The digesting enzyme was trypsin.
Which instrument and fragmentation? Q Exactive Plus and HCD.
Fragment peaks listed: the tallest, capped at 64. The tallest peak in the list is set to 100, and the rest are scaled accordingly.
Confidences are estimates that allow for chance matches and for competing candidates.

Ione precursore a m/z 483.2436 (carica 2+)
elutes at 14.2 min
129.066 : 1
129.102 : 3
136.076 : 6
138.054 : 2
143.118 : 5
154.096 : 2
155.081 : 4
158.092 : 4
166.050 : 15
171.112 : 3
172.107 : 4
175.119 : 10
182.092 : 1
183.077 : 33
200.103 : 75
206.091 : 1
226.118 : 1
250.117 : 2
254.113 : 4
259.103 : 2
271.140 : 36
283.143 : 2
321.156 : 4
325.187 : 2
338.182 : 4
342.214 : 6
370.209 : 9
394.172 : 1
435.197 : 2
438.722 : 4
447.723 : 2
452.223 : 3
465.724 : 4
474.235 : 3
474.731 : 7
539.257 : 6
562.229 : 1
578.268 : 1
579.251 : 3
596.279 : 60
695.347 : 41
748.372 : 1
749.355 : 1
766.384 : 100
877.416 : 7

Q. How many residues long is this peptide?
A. The peptide is 9 residues long.

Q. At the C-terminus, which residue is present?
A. Arginine, symbol R.

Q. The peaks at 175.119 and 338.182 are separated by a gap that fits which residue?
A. Subtraction gives 163.063, which matches the residue mass of tyrosine (Y) (163.063).

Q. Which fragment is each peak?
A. y1+ = 175.119; y2+ = 338.182; y3+ = 452.223; y4+ = 539.257; y5+ = 596.279; y6+ = 695.347; y7+ = 766.384; y8++ = 447.723; b2+ = 200.103; b3+ = 271.140; b4+ = 370.209; y1-NH3+ = 158.092; y2-NH3+ = 321.156; y3-NH3+ = 435.197; y5-H2O+ = 578.268; y5-NH3+ = 579.251; y7-H2O+ = 748.372; y7-NH3+ = 749.355; y8-NH3+ = 877.416; y8-H2O++ = 438.722; b2-H2O+ = 182.092; b2-NH3+ = 183.077; b3-NH3+ = 254.113; a2+ = 172.107; a4+ = 342.214; parent-H2O++ = 474.235; parent-NH3++ = 474.731; int(AV-CO) = 143.118; int(AV) = 171.112; int(GSN) = 259.103; immonium Y = 136.076

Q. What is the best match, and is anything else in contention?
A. AQAVGSNYR
Chance of being right: 99%
Runners-up: nothing close

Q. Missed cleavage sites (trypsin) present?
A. No site was missed.

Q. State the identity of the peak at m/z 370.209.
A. m/z 370.209 is due to b4+, that is, the first 4 residues (AQAV), charge 1+.

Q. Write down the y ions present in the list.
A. y1, y2, y3, y4, y5, y6, y7 and y8.

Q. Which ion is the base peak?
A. Peak at m/z 766.384, assigned y7+: the last 7 residues (AVGSNYR), charge 1+.